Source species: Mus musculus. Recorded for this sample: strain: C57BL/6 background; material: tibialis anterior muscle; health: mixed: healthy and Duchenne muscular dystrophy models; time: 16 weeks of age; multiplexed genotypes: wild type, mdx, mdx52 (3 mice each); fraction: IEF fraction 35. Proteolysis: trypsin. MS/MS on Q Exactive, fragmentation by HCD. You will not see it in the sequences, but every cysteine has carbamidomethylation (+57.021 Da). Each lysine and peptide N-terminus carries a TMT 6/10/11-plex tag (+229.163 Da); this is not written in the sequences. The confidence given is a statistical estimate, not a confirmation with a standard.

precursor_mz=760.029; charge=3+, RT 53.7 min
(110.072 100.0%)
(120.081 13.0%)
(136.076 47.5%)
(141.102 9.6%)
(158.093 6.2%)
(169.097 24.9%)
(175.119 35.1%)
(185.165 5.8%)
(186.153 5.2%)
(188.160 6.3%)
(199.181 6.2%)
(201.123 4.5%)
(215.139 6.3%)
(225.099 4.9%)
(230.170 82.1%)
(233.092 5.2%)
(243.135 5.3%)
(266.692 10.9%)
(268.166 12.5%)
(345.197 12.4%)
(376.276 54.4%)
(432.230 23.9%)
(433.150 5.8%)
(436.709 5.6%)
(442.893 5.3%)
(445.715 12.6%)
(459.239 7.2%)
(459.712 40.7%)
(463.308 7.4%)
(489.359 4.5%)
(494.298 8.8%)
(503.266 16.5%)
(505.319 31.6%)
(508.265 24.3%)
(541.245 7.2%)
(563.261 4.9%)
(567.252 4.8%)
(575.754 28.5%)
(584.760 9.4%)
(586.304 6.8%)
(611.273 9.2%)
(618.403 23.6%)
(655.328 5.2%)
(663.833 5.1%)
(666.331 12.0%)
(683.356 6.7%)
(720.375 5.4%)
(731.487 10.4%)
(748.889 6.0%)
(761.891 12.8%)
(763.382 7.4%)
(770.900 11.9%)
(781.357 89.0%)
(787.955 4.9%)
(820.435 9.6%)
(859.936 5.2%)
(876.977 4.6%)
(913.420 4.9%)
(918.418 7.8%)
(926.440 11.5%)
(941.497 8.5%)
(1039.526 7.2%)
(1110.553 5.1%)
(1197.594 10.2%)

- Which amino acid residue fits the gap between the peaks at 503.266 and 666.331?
  The separation is 163.065, consistent with tyrosine (Y) at residue mass 163.063.

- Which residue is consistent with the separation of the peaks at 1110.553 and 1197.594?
  The match is serine (S): gap 87.041, residue mass 87.032.

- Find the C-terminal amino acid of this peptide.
  It is arginine (R).

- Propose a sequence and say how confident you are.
  * SDAYDHYSAIYSLLCDR: firm

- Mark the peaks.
  175.119  y1
563.261  y4
763.382  y6
926.440  y7
1039.526  y8
1110.553  y9
1197.594  y10
432.230  b2
503.266  b3
666.331  b4
781.357  b5
918.418  b6
459.712  b6 2+
541.245  b7 2+
584.760  b8 2+
158.093  y1-NH3
433.150  y3-NH3
575.754  b8-H2O 2+
611.273  b9-H2O 2+
201.123  internal SL
110.072  imm(H)
136.076  imm(Y)
230.170  intact tag